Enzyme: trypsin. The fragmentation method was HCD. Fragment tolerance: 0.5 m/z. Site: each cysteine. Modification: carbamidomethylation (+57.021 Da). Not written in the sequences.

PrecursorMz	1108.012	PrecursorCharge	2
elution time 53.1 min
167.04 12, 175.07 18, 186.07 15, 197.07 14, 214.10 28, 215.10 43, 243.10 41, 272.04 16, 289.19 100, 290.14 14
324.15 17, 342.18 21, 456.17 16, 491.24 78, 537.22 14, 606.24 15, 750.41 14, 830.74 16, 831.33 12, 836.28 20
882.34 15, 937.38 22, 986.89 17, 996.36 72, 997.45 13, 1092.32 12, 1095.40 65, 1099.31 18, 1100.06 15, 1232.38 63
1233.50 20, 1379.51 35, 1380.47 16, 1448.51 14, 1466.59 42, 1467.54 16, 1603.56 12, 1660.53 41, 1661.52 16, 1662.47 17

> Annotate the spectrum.
175.07 = y1 +R, 289.19 = y2 +N, 491.24 = y4 +SD, 606.24 = y5 +D, 882.34 = y7 +FE, 996.36 = y8 +N, 1095.40 = y9 +V, 1232.38 = y10 +H, 1379.51 = y11 +F, 1466.59 = y12 +S, 1603.56 = y13 +H, 1660.53 = y14 +G, 830.74 = y14²⁺, 937.38 = y16²⁺ +NV, 986.89 = y17²⁺ +V, 243.10 = b2 +EI, 342.18 = b3 +V, 456.17 = b4 +N, 836.28 = b8, 272.04 = y2-NH3, 1448.51 = y12-H2O, 324.15 = b3-H2O, 537.22 = b5-H2O, 215.10 = a2, 997.45 = y8 iso1, 1233.50 = y10 iso1, 1380.47 = y11 iso1, 1467.54 = y12 iso1, 1661.52 = y14 iso1

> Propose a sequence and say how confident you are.
EIVNVGHSFHVNFEDSDNR
Conf.: secure

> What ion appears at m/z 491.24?
At m/z 491.24 the ion is y4, which denotes the last 4 residues (SDNR), charge 1+.